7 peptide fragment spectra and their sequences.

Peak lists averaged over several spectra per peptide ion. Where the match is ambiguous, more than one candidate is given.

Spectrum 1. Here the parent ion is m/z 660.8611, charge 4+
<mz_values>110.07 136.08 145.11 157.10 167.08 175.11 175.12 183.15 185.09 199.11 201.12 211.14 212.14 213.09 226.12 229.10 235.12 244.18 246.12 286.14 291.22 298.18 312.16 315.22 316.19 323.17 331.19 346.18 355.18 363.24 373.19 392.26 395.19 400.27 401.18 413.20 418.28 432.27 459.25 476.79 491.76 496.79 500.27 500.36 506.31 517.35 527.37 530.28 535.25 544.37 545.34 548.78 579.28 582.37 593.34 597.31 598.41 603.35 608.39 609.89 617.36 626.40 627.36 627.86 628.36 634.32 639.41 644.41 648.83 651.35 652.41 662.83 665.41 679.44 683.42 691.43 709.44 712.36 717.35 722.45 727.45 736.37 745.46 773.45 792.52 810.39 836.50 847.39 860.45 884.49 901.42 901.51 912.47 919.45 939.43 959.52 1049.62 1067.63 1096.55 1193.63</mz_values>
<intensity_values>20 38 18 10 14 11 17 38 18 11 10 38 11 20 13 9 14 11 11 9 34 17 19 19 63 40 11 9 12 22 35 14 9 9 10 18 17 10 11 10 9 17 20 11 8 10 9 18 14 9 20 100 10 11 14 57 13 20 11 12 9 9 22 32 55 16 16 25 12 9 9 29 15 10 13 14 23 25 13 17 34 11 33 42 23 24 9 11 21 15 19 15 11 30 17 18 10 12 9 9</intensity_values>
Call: [iTRAQ4plex]-VILGAHQEVNLEPHVQEIEVSR, probability 99%
Fragment ions:
m/z 175.12: y1
m/z 603.35: y5
m/z 860.45: y7
m/z 959.52: y8
m/z 1193.63: y10
m/z 597.31: y10++
m/z 244.18: b1
m/z 527.37: b4
m/z 598.41: b5
m/z 432.27: b7++
m/z 496.79: b8++
m/z 110.07: imm H
m/z 145.11: tag ion

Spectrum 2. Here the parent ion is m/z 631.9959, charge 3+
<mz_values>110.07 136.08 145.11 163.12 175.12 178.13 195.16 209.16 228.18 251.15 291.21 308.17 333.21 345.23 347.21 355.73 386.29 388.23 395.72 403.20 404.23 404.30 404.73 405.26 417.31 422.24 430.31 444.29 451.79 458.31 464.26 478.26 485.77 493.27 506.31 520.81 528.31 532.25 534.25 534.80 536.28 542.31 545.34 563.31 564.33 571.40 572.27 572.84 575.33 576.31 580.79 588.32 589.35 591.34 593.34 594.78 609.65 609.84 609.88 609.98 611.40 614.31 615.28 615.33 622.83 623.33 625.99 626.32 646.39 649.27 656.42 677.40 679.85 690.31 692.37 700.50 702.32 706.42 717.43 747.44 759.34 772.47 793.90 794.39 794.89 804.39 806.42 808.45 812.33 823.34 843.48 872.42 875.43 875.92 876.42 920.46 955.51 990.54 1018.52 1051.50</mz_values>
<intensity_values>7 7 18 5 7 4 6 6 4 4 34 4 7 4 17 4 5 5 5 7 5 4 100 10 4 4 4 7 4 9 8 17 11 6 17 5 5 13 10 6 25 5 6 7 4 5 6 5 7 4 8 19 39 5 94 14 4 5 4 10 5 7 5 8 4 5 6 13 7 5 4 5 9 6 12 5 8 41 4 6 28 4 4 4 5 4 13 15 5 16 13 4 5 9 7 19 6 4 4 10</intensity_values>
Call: [iTRAQ4plex]-YLDGVNNMHISTNK[iTRAQ4plex], probability 99%
Fragment ions:
m/z 291.21: y1
m/z 405.26: y2
m/z 506.31: y3
m/z 593.34: y4
m/z 706.42: y5
m/z 843.48: y6
m/z 422.24: y6++
m/z 679.85: y11++
m/z 793.90: y13++
m/z 308.17: b1
m/z 536.28: b3
m/z 692.37: b5
m/z 806.42: b6
m/z 920.46: b7
m/z 1051.50: b8
m/z 594.78: b9++
m/z 388.23: y2-NH3
m/z 575.33: y4-H2O
m/z 576.31: y4-NH3
m/z 625.99: precursor-H2O+++
m/z 626.32: precursor-NH3+++
m/z 110.07: imm H
m/z 136.08: imm Y
m/z 145.11: tag ion

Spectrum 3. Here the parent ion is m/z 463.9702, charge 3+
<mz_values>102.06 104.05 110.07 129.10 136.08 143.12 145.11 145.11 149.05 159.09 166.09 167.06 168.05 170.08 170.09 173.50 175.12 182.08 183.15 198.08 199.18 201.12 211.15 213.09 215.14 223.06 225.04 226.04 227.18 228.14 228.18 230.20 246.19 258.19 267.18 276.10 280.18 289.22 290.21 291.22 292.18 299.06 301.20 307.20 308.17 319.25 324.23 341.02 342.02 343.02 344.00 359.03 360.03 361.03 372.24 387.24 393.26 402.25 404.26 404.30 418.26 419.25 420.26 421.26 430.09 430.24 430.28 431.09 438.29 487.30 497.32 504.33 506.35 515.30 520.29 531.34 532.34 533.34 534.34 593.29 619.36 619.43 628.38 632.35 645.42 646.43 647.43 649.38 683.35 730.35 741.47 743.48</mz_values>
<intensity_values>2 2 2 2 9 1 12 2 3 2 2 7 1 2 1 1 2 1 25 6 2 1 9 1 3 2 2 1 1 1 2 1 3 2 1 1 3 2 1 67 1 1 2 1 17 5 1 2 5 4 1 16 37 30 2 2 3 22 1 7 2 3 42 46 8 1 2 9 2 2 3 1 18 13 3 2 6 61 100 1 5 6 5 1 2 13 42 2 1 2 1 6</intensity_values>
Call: [iTRAQ4plex]-YLLLPILEK[iTRAQ4plex], probability 99%
Fragment ions:
m/z 291.22: y1
m/z 420.26: y2
m/z 533.34: y3
m/z 267.18: y3++
m/z 646.43: y4
m/z 743.48: y5
m/z 372.24: y5++
m/z 308.17: b1
m/z 421.26: b2
m/z 534.34: b3
m/z 647.43: b4
m/z 402.25: y2-H2O
m/z 280.18: a1
m/z 393.26: a2
m/z 506.35: a3
m/z 619.43: a4
m/z 183.15: int. LP-CO
m/z 199.18: int. LL-CO
m/z 211.15: int. LP
m/z 227.18: int. LL
m/z 324.23: int. LLP
m/z 102.06: imm E
m/z 136.08: imm Y
m/z 145.11: tag ion

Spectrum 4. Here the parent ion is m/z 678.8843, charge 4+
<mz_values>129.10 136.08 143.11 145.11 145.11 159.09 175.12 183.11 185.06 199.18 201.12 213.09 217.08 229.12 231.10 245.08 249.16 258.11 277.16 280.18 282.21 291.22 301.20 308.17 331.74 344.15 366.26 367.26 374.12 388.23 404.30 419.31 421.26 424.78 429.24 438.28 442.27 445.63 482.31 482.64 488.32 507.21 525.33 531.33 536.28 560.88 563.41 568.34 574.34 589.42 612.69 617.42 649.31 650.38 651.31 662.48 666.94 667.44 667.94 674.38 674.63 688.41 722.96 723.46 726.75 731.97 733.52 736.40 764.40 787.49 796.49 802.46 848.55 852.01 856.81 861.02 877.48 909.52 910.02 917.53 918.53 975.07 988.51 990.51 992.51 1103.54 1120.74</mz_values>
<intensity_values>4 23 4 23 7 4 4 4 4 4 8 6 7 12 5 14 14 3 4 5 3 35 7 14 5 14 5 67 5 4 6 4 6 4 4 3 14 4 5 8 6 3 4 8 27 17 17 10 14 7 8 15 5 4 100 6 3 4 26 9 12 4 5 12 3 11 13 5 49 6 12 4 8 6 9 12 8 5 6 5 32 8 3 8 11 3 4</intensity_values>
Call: [iTRAQ4plex]-YLDDLIDEEQTIK[iTRAQ4plex]DAVK[iTRAQ4plex]K[iTRAQ4plex], probability 99%
Fragment ions:
m/z 291.22: y1
m/z 563.41: y2
m/z 282.21: y2++
m/z 662.48: y3
m/z 331.74: y3++
m/z 733.52: y4
m/z 367.26: y4++
m/z 848.55: y5
m/z 424.78: y5++
m/z 1120.74: y6
m/z 560.88: y6++
m/z 617.42: y7++
m/z 667.94: y8++
m/z 445.63: y8+++
m/z 731.97: y9++
m/z 488.32: y9+++
m/z 796.49: y10++
m/z 531.33: y10+++
m/z 861.02: y11++
m/z 574.34: y11+++
m/z 918.53: y12++
m/z 612.69: y12+++
m/z 975.07: y13++
m/z 650.38: y13+++
m/z 802.46: y17+++
m/z 308.17: b1
m/z 421.26: b2
m/z 536.28: b3
m/z 651.31: b4
m/z 764.40: b5
m/z 877.48: b6
m/z 992.51: b7
m/z 990.51: b14++
m/z 722.96: y9-H2O++
m/z 723.46: y9-NH3++
m/z 787.49: y10-H2O++
m/z 852.01: y11-H2O++
m/z 909.52: y12-H2O++
m/z 910.02: y12-NH3++
m/z 1103.54: b8-H2O
m/z 280.18: a1
m/z 736.40: a5
m/z 674.38: precursor-H2O++++
m/z 674.63: precursor-NH3++++
m/z 201.12: int. LD-CO
m/z 217.08: int. DE-CO
m/z 229.12: int. LD
m/z 245.08: int. DE
m/z 258.11: int. EQ
m/z 344.15: int. LDD
m/z 374.12: int. DEE
m/z 388.23: int. K[iTRAQ4plex]D
m/z 136.08: imm Y
m/z 145.11: tag ion

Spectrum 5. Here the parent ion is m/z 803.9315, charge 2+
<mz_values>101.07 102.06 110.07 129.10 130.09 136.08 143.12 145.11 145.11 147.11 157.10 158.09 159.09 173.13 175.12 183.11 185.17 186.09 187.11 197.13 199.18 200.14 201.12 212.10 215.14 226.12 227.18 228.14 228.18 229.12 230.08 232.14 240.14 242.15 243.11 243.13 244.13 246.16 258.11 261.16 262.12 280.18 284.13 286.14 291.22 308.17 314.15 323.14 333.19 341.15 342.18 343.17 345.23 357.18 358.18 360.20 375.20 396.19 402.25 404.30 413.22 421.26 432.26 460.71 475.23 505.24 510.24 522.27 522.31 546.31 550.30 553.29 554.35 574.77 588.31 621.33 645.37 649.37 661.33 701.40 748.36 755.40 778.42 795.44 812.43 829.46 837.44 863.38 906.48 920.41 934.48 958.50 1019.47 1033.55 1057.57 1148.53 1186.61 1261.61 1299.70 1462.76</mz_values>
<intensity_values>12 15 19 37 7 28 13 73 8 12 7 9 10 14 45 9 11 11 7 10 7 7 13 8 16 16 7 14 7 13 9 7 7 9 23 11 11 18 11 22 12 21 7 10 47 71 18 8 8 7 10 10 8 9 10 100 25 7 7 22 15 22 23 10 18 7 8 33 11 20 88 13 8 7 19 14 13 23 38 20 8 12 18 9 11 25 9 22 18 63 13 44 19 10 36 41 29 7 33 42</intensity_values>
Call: [iTRAQ4plex]-YLEVEQLIDNAR, probability 99%
Fragment ions:
m/z 175.12: y1
m/z 246.16: y2
m/z 360.20: y3
m/z 475.23: y4
m/z 588.31: y5
m/z 701.40: y6
m/z 829.46: y7
m/z 958.50: y8
m/z 1057.57: y9
m/z 1186.61: y10
m/z 1299.70: y11
m/z 308.17: b1
m/z 421.26: b2
m/z 550.30: b3
m/z 649.37: b4
m/z 778.42: b5
m/z 906.48: b6
m/z 158.09: y1-NH3
m/z 343.17: y3-NH3
m/z 812.43: y7-NH3
m/z 280.18: a1
m/z 522.31: a3
m/z 357.18: int. VEQ
m/z 101.07: imm Q
m/z 102.06: imm E
m/z 136.08: imm Y
m/z 145.11: tag ion

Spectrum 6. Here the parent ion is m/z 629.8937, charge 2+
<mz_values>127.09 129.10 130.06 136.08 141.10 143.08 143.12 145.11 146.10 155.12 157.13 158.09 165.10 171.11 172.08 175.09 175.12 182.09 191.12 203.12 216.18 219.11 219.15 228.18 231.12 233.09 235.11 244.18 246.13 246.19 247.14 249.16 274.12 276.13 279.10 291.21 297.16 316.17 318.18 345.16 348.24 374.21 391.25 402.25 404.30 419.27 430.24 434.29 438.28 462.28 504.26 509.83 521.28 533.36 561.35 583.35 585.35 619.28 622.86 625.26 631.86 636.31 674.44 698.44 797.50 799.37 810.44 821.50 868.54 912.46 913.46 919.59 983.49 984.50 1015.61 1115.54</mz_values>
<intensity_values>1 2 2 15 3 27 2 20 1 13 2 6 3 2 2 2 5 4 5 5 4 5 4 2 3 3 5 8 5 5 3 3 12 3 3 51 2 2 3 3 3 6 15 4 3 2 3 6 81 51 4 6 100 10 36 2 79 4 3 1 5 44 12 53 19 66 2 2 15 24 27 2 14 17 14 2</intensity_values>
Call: [iTRAQ4plex]-VFAVLFFK[iTRAQ4plex], probability 99%
Fragment ions:
m/z 291.21: y1
m/z 438.28: y2
m/z 585.35: y3
m/z 698.44: y4
m/z 797.50: y5
m/z 868.54: y6
m/z 1015.61: y7
m/z 244.18: b1
m/z 391.25: b2
m/z 462.28: b3
m/z 561.35: b4
m/z 674.44: b5
m/z 821.50: b6
m/z 216.18: a1
m/z 434.29: a3
m/z 533.36: a4
m/z 143.12: int. AV-CO
m/z 171.11: int. AV
m/z 191.12: int. FA-CO
m/z 219.11: int. FA
m/z 318.18: int. FAV
m/z 145.11: tag ion

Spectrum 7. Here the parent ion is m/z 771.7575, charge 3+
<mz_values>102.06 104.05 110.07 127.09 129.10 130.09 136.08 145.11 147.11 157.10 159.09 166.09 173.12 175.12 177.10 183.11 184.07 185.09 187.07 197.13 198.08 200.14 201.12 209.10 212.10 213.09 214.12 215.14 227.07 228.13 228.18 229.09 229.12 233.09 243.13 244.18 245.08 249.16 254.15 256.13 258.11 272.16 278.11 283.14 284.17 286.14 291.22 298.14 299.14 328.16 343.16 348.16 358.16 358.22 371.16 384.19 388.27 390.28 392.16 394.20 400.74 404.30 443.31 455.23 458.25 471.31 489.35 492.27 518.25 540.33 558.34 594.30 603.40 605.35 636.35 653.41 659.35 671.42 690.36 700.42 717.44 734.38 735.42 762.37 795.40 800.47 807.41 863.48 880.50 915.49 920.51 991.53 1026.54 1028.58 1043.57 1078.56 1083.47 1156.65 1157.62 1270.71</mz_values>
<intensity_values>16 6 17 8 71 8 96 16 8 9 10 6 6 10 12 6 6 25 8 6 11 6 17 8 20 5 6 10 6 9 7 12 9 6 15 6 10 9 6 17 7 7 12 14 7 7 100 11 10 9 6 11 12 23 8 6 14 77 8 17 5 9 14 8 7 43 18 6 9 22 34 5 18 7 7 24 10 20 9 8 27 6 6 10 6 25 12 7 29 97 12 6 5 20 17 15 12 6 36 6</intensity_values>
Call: [iTRAQ4plex]-VNISLEDLELYYNNVVK[iTRAQ4plex], probability 99%
Fragment ions:
m/z 291.22: y1
m/z 390.28: y2
m/z 489.35: y3
m/z 603.40: y4
m/z 717.44: y5
m/z 880.50: y6
m/z 1043.57: y7
m/z 1156.65: y8
m/z 244.18: b1
m/z 358.22: b2
m/z 471.31: b3
m/z 558.34: b4
m/z 671.42: b5
m/z 800.47: b6
m/z 915.49: b7
m/z 1028.58: b8
m/z 1157.62: b9
m/z 1270.71: b10
m/z 700.42: y5-NH3
m/z 863.48: y6-NH3
m/z 1026.54: y7-NH3
m/z 540.33: b4-H2O
m/z 653.41: b5-H2O
m/z 443.31: a3
m/z 183.11: int. IS-H2O
m/z 200.14: int. NI-CO
m/z 201.12: int. IS
m/z 214.12: int. NV
m/z 215.14: int. LE-CO
m/z 227.07: int. ED-H2O
m/z 228.13: int. NI
m/z 229.09: int. NN
m/z 229.12: int. DL
m/z 243.13: int. LE
m/z 245.08: int. ED
m/z 278.11: int. YN
m/z 328.16: int. NNV
m/z 358.16: int. LED
m/z 392.16: int. YNN
m/z 102.06: imm E
m/z 136.08: imm Y
m/z 145.11: tag ion

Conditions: In terms of species, the sample is from Plasmodium falciparum. Dissociation method: HCD.